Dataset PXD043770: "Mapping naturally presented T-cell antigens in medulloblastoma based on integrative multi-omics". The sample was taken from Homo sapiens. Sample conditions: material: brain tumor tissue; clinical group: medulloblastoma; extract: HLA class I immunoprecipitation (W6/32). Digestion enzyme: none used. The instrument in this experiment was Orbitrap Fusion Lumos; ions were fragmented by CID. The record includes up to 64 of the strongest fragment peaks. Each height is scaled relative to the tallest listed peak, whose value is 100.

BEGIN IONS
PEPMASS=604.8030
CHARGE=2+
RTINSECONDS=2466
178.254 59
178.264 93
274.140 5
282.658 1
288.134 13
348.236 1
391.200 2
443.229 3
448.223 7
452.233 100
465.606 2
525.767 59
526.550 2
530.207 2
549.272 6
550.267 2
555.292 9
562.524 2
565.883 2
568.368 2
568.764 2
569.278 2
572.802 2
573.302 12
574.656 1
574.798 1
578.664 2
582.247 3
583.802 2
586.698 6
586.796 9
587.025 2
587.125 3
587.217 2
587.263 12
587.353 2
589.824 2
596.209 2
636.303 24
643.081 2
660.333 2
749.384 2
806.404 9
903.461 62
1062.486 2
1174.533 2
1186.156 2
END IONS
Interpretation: ASFPGISTGPM[Oxidation]K, probability 99%
Formula: C53H85N13O17S | Monoisotopic mass: 1207.5907 Da | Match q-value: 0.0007 | Protein: Laminin subunit beta-1 (LAMB1, P07942) | Position in protein: 172-183 | Species: Homo sapiens | Precursor neutral mass: 1207.591 Da | Residues whose order the peaks leave open: P10-M11
Peak identities: b3-H2O = 288.134; y3 = 391.200; y9-H2O++ = 443.229; y4 = 448.223; y9++ = 452.233; y10++ = 525.767; y5 = 549.272; b6-H2O = 555.292; y11++ = 569.278; precursor-CH4SO++ = 572.802; b6 = 573.302; y6 = 636.303; b7 = 660.333; y7 = 749.384; y8 = 806.404; y9 = 903.461; b11 = 1062.486